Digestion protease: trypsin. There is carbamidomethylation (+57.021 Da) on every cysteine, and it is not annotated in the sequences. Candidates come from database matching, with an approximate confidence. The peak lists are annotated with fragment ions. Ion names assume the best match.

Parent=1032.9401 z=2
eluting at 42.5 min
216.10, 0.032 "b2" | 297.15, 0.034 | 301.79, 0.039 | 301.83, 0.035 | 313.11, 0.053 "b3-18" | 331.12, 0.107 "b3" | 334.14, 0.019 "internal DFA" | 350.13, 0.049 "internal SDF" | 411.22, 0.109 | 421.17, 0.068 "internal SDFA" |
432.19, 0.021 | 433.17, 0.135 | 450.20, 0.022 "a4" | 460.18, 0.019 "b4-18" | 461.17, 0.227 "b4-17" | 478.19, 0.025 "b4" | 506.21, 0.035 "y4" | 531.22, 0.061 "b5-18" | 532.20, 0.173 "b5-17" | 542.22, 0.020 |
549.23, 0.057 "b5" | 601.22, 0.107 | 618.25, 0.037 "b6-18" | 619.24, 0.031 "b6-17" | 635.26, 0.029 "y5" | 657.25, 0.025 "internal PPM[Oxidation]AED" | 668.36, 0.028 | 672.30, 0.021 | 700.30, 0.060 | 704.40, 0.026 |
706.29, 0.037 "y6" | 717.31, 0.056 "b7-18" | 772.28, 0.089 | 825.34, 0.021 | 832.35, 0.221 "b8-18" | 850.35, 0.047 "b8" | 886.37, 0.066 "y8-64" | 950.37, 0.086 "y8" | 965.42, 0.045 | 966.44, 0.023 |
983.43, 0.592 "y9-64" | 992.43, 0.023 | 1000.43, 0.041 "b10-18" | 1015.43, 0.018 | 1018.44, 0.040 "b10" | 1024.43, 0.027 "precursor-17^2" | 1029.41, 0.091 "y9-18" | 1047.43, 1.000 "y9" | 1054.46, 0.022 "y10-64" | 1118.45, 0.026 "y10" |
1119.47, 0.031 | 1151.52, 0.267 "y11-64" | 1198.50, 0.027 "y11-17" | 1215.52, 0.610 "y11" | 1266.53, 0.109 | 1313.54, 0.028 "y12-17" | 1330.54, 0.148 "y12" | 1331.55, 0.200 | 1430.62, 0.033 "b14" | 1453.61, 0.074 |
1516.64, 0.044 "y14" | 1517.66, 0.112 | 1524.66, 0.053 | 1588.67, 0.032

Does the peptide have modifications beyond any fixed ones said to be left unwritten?
Yes, modified as follows: oxidation on M13.

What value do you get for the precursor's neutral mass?
That works out to 2063.866 Da: (m/z − 1.00728) × 2.

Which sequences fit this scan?
QSDFASVDPAPPM[Oxidation]AEDDEK, probability 0.99

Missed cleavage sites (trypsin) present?
Count: 0.

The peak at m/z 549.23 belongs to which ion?
Ion b5 is the peak at m/z 549.23: the first 5 residues (QSDFA), charge 1+.

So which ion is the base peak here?
The m/z 1047.43 peak is y9, meaning the last 9 residues (PPMAEDDEK), charge 1+.

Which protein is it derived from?
Deoxyhypusine hydroxylase (LIA1, A0A8S9A426), residues 152 to 170.